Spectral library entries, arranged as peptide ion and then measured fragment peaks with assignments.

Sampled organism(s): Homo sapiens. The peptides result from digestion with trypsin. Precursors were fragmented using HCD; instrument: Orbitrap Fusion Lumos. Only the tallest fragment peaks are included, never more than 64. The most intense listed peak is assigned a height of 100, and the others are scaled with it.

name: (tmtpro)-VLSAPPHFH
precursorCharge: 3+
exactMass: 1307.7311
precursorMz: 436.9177
msms:
- [110.071, 28, "imm H"]
- [120.081, 4, "imm F"]
- [149.468, 4]
- [149.478, 4]
- [149.488, 4]
- [149.493, 6]
- [149.498, 4]
- [149.503, 7]
- [149.508, 4]
- [149.513, 9]
- [149.518, 10]
- [149.523, 13]
- [149.528, 20]
- [149.533, 14]
- [149.538, 36]
- [149.544, 50]
- [149.549, 29]
- [149.554, 15]
- [149.559, 20]
- [149.564, 12]
- [149.569, 11]
- [149.574, 7]
- [149.579, 5]
- [149.584, 6]
- [149.589, 4]
- [149.594, 6]
- [149.599, 4]
- [149.604, 4]
- [149.618, 4]
- [156.077, 23, "y(1)"]
- [166.061, 5]
- [178.407, 24]
- [183.113, 5]
- [188.648, 5]
- [207.124, 4, "PH-CO internal"]
- [235.119, 55, "PH internal"]
- [257.140, 12]
- [269.132, 9, "y(4)^2+"]
- [285.135, 30, "y(2)-H2O"]
- [293.698, 4]
- [303.145, 41, "y(2)"]
- [305.214, 17, "tag ion"]
- [317.658, 14, "y(5)^2+"]
- [332.172, 5, "PPH internal"]
- [376.288, 25, "a(1)"]
- [382.187, 13, "PHF internal"]
- [400.198, 4]
- [404.183, 4]
- [404.283, 100, "b(1)"]
- [440.204, 17, "y(3)"]
- [450.188, 6]
- [451.245, 7]
- [479.240, 13, "PPHF internal"]
- [497.250, 11]
- [517.367, 40, "b(2)"]
- [519.246, 4, "y(4)-H2O"]
- [537.256, 34, "y(4)"]
- [576.404, 6, "a(3)"]
- [586.388, 48, "b(3)-H2O"]
- [604.399, 41, "b(3)"]
- [634.309, 31, "y(5)"]
- [647.441, 4, "a(4)"]
- [657.425, 8, "b(4)-H2O"]
- [675.436, 13, "b(4)"]
Reliability: 99%

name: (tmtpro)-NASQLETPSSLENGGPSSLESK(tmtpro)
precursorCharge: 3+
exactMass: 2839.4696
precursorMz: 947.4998
msms:
- [149.458, 7]
- [149.467, 6]
- [149.477, 6]
- [149.482, 8]
- [149.487, 7]
- [149.492, 11]
- [149.497, 8]
- [149.502, 12]
- [149.507, 9]
- [149.511, 14]
- [149.516, 21]
- [149.521, 22]
- [149.527, 39]
- [149.532, 28]
- [149.536, 54]
- [149.542, 100]
- [149.548, 74]
- [149.553, 30]
- [149.558, 40]
- [149.563, 29]
- [149.568, 21]
- [149.573, 18]
- [149.578, 9]
- [149.583, 14]
- [149.588, 9]
- [149.592, 11]
- [149.598, 8]
- [149.602, 7]
- [149.607, 8]
- [149.617, 8]
- [149.627, 6]
- [178.409, 63]
- [230.170, 7]
- [236.103, 6]
- [254.113, 11, "PSS-H2O internal"]
- [272.124, 6, "PSS internal"]
- [323.225, 7]
- [419.258, 7, "b(1)"]
- [451.320, 24, "y(1)"]
- [490.294, 9, "b(2)"]
- [514.251, 10, "PSSLE internal"]
- [524.783, 9]
- [526.301, 11, "y(7)^2+"]
- [538.352, 46, "y(2)"]
- [577.326, 8, "b(3)"]
- [581.342, 6]
- [581.674, 8]
- [619.369, 6]
- [649.384, 6, "y(3)-H2O"]
- [652.392, 9]
- [667.394, 42, "y(3)"]
- [705.385, 36, "b(4)"]
- [780.478, 21, "y(4)"]
- [818.469, 25, "b(5)"]
- [834.453, 8]
- [850.495, 11]
- [867.510, 15, "y(5)"]
- [1020.563, 7, "a(7)"]
- [1030.548, 11, "b(7)-H2O"]
- [1048.557, 60, "b(7)"]
- [1051.593, 24, "y(7)"]
- [1108.613, 9, "y(8)"]
- [1165.635, 10, "y(9)"]
- [1279.679, 11, "y(10)"]
Reliability: 99%

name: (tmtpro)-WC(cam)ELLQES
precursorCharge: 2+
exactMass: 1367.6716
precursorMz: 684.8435
msms:
- [175.119, 4]
- [178.404, 11]
- [178.410, 46]
- [199.071, 11]
- [213.087, 4]
- [217.082, 27, "y(2)-H2O"]
- [230.114, 4]
- [230.170, 10]
- [240.098, 7]
- [241.082, 11]
- [242.150, 14]
- [258.109, 11]
- [290.081, 5]
- [305.215, 7, "tag ion"]
- [312.169, 4]
- [312.670, 5]
- [326.166, 4]
- [326.668, 5]
- [328.114, 9]
- [345.141, 19, "y(3)-H2O"]
- [345.183, 6]
- [363.151, 4, "y(3)"]
- [390.687, 4]
- [391.189, 5]
- [404.284, 7]
- [406.263, 5]
- [451.321, 9]
- [463.300, 6, "a(1)"]
- [491.294, 22, "b(1)"]
- [560.316, 8]
- [564.405, 4]
- [592.343, 4]
- [651.325, 14, "b(2)"]
- [663.474, 4]
- [664.477, 5]
- [706.429, 5]
- [752.373, 8, "a(3)"]
- [780.367, 81, "b(3)"]
- [780.457, 5]
- [781.370, 96]
- [805.499, 6]
- [865.456, 10, "a(4)"]
- [866.459, 17]
- [893.451, 60, "b(4)"]
- [894.454, 100]
- [966.523, 6]
- [979.543, 6]
- [1006.536, 13, "b(5)"]
- [1007.538, 40]
- [1024.567, 4]
- [1135.595, 6]
- [1140.635, 5]
- [1197.656, 4]
- [1207.661, 5]
- [1207.763, 5]
- [1208.660, 19]
- [1208.760, 8]
- [1209.661, 26]
- [1211.771, 4]
- [1212.672, 13]
- [1212.771, 8]
- [1213.676, 19]
- [1213.774, 9]
- [1214.678, 30]
Reliability: 95%

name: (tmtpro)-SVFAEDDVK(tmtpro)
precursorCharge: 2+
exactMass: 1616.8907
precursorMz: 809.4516
msms:
- [178.406, 88]
- [178.413, 25]
- [230.170, 45]
- [232.177, 9]
- [233.180, 18]
- [305.215, 30, "tag ion"]
- [323.225, 16]
- [364.252, 8, "a(1)"]
- [376.252, 7]
- [388.288, 9]
- [392.247, 48, "b(1)"]
- [451.321, 85, "y(1)"]
- [463.320, 15, "a(2)"]
- [473.306, 6, "b(2)-H2O"]
- [491.316, 40, "b(2)"]
- [550.389, 67, "y(2)"]
- [564.405, 12]
- [589.360, 5]
- [602.354, 6]
- [602.855, 6]
- [604.362, 7]
- [610.389, 10, "a(3)"]
- [638.384, 37, "b(3)"]
- [646.371, 7]
- [665.416, 37, "y(3)"]
- [709.421, 27, "b(4)"]
- [760.435, 6]
- [780.443, 25, "y(4)"]
- [786.398, 5]
- [800.448, 21, "precursor-H2O^2+"]
- [832.476, 7]
- [838.464, 27, "b(5)"]
- [881.478, 4]
- [881.977, 10]
- [887.457, 5]
- [909.485, 24, "y(5)"]
- [953.491, 46, "b(6)"]
- [972.474, 4]
- [980.523, 30, "y(6)"]
- [1014.509, 5]
- [1068.517, 100, "b(7)"]
- [1127.591, 39, "y(7)"]
- [1133.146, 8]
- [1135.650, 5]
- [1139.591, 5, "a(8)"]
- [1167.585, 38, "b(8)"]
- [1185.595, 7]
- [1215.596, 5]
- [1226.660, 14, "y(8)"]
- [1313.690, 23]
- [1385.721, 9]
- [1388.732, 20]
- [1438.746, 8]
- [1439.743, 11]
- [1442.751, 6]
- [1443.750, 6]
- [1444.759, 9]
- [1445.755, 9]
- [1455.767, 21]
- [1456.762, 71]
- [1457.757, 92]
- [1460.769, 54]
- [1461.768, 74]
- [1462.775, 97]
Reliability: 99%